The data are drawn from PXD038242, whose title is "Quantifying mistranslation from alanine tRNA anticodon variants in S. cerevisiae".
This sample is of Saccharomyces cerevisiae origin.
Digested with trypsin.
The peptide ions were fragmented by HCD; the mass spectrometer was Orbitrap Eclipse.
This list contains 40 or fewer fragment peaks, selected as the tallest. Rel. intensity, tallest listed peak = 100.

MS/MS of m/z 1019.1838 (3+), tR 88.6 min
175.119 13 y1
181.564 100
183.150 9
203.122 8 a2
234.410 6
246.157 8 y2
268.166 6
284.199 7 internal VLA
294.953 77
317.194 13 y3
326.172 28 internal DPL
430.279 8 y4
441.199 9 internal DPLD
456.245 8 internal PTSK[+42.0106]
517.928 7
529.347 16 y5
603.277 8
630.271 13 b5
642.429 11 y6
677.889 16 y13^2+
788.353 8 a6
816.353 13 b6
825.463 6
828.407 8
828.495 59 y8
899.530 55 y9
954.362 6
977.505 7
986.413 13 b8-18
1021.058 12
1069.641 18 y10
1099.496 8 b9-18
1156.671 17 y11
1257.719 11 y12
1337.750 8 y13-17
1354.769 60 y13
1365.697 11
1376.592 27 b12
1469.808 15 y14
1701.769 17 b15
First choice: MVFDHWSTLGSDPLDPTSK[+42.0106]AGEIVLAAR
P(correct): 99%
Mods: acetylation on K19; Formula: C136H211N35O43S; Theoretical neutral mass: 3054.5121 Da; Share of listed intensity explained: 65%; Bond coverage: 16 of 27; Taxon: Saccharomyces cerevisiae; Observed mass: 3054.530 Da; Peptide ends: one end was not made by the enzyme; Residues the ladder does not order: M1-H5, S7-D12, P13-L14, G21-E22